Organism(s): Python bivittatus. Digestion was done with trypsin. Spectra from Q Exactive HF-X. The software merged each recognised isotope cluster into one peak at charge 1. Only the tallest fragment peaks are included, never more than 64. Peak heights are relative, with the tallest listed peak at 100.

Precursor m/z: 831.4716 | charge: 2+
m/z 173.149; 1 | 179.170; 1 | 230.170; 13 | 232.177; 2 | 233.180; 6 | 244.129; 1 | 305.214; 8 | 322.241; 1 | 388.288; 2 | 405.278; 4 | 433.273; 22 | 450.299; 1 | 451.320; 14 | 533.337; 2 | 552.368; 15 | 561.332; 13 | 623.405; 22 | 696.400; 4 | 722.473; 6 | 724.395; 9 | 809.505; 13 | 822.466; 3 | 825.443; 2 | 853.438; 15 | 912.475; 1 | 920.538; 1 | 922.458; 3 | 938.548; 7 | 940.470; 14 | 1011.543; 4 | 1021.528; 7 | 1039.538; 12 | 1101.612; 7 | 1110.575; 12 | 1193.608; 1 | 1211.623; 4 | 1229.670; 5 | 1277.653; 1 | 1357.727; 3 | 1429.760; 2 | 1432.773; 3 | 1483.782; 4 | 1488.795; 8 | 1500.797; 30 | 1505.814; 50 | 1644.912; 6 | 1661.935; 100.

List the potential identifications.
(+304.21)-QQYESVATK(+304.21) (prob. 99%)

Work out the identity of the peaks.
m/z 305.21: cleaved tag
m/z 405.28: a1
m/z 433.27: b1
m/z 451.32: y1
m/z 533.34: a2
m/z 552.37: y2
m/z 561.33: b2
m/z 623.41: y3
m/z 696.40: a3
m/z 722.47: y4
m/z 724.40: b3
m/z 809.51: y5
m/z 822.47: p-H2O++
m/z 825.44: a4
m/z 853.44: b4
m/z 912.48: a5
m/z 920.54: y6-H2O
m/z 922.46: b5-H2O
m/z 938.55: y6
m/z 940.47: b5
m/z 1011.54: a6
m/z 1021.53: b6-H2O
m/z 1039.54: b6
m/z 1101.61: y7
m/z 1110.58: b7
m/z 1193.61: b8-H2O
m/z 1211.62: b8
m/z 1229.67: y8
m/z 1661.94: p

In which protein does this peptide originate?
Vimentin (VIM, A0A9F2NGZ5), residues 265 to 273.